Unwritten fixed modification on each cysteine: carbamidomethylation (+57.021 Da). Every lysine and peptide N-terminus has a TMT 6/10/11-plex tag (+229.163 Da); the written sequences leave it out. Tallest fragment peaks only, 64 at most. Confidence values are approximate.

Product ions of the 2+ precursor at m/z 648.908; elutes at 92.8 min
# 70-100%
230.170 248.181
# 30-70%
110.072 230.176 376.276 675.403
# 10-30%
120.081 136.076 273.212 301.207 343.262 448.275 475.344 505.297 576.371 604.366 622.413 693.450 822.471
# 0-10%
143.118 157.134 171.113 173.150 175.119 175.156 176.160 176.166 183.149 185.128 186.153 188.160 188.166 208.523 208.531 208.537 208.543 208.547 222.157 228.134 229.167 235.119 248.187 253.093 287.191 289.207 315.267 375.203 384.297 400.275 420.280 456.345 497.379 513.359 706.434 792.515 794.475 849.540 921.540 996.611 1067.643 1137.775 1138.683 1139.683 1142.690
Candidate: AFGVAFVK
Match confidence: secure, 99%
Runners-up: none found
Monoisotopic mass: 1295.8007 Da
Intensity explained: 55%
Bonds covered: 7 of 7
Labelled peaks: immonium F 120.081 | GVA internal 228.134 | cleaved tag 230.170 | a1 273.212 | b1 301.207 | FGVA internal 375.203 | y1 376.276 | a2 420.280 | b2 448.275 | y2 475.344 | b3 505.297 | a4 576.371 | b4 604.366 | y3 622.413 | b5 675.403 | y4 693.450 | y5 792.515 | a6 794.475 | b6 822.471 | y6 849.540 | b7 921.540 | y7 996.611

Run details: The origin of the sample is Homo sapiens. Sample conditions: run type: fraction series; material: cells; fraction: 8. The protease here was trypsin. Instrument: Q Exactive HF; fragmentation: HCD.